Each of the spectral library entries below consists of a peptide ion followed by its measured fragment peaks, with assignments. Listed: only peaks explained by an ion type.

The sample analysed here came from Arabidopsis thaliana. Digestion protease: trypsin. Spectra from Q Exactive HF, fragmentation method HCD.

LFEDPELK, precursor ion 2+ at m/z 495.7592
102.055	40	imm(E)
120.081	999	imm(F)
129.102	204	y1-H2O
130.086	57	y1-NH3
147.113	116	y1
233.165	531	a2
260.196	217	y2
261.160	120	b2
340.187	47	int(PEL)
486.292	570	y4
601.322	65	y5
730.356	291	y6
877.425	258	y7
Assignment confidence: 95%

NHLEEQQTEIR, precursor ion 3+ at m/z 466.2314
101.072	218	imm(Q)
110.072	999	imm(H)
175.119	372	y1
235.082	190	b2-NH3
288.203	653	y2
365.194	242	b3
417.243	233	y3
494.238	175	b4
518.294	578	y4
623.278	247	b5
629.329	137	y5-NH3
646.356	156	y5
Assignment confidence: 99%